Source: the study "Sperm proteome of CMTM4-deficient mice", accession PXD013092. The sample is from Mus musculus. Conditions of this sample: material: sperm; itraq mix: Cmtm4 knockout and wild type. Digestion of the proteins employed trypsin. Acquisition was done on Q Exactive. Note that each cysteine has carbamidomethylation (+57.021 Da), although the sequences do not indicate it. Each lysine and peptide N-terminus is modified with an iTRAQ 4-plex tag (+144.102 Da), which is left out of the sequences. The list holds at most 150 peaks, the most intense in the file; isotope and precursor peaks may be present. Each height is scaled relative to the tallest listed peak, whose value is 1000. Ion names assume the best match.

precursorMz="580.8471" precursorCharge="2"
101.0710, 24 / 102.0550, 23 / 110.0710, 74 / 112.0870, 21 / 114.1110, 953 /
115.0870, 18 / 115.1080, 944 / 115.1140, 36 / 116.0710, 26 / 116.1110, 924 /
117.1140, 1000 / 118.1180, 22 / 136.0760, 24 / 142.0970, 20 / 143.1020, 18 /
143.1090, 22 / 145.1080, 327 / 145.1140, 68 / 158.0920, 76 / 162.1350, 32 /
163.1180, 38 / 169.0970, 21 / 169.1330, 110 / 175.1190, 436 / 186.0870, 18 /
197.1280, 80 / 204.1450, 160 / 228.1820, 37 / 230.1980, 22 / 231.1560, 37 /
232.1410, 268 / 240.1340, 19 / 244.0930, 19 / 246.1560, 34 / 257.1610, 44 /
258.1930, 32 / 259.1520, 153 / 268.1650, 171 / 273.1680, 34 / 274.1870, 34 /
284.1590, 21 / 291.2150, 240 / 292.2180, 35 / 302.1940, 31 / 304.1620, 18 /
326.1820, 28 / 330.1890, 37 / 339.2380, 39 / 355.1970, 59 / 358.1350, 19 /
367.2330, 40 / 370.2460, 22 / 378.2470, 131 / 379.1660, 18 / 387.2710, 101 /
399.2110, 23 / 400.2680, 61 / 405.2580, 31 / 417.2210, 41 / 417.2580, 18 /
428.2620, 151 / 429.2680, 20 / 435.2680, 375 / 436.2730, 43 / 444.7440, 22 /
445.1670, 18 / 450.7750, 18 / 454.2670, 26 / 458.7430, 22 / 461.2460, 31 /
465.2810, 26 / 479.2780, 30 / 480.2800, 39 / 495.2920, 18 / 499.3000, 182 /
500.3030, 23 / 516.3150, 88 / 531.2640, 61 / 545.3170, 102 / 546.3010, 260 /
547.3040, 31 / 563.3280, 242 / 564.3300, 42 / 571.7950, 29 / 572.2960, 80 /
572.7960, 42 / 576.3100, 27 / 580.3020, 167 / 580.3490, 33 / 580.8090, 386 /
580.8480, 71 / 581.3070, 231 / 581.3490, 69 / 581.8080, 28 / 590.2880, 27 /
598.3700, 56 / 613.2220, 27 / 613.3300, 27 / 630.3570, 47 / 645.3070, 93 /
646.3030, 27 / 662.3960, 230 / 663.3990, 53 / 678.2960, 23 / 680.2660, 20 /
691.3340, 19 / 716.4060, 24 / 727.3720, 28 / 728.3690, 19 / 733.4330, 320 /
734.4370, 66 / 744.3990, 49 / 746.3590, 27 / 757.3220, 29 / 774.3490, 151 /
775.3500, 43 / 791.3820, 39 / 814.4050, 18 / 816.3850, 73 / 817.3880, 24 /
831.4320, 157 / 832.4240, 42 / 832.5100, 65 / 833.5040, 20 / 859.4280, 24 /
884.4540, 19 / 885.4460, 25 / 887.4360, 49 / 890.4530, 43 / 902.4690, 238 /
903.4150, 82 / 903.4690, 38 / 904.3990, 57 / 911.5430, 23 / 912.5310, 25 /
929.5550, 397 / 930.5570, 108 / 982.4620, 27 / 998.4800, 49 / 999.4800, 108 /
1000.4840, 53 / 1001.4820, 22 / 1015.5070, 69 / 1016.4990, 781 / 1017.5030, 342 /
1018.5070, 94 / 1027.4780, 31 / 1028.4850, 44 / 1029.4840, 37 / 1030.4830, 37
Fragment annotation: {"117.11": "reporter ion", "114.11": "reporter ion", "115.11": "reporter ion", "116.11": "reporter ion", "929.56": "y8", "435.27": "y3", "145.11": "tag ion", "733.43": "y6", "232.14": "b1", "546.30": "y4-NH3", "563.33": "y4", "291.22": "y1", "662.40": "y5", "499.30": "b4", "268.17": "internal PVA", "204.15": "a1", "428.26": "b3", "378.25": "y2", "930.56": "y8 13C", "545.32": "y4-H2O", "580.85": "precursor++", "581.35": "precursor++ 13C", "734.44": "y6 13C", "400.27": "a3", "598.37": "b5", "663.40": "y5 13C", "436.27": "y3 13C", "564.33": "y4 13C", "367.23": "internal PVAV", "115.11": "reporter ion", "292.22": "y1 13C", "274.19": "y1-NH3", "547.30": "y4-NH3 13C", "465.28": "y8++", "912.53": "y8-NH3", "101.07": "Q immonium", "716.41": "y6-NH3", "500.30": "b4 13C", "911.54": "y8-H2O", "118.12": "reporter ion 13C", "429.27": "b3 13C", "495.29": "internal PVAVQ", "417.26": "y3-H2O"}
Sequence: SPVAVQGSK
P(correct): 99%
PTMs: only the fixed ones | Molecular formula: C45[13C]6H89N13[15N]2O15 | Intensity explained: 55% | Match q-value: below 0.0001 | Organism: Mus musculus | Observed mass: 1159.680 Da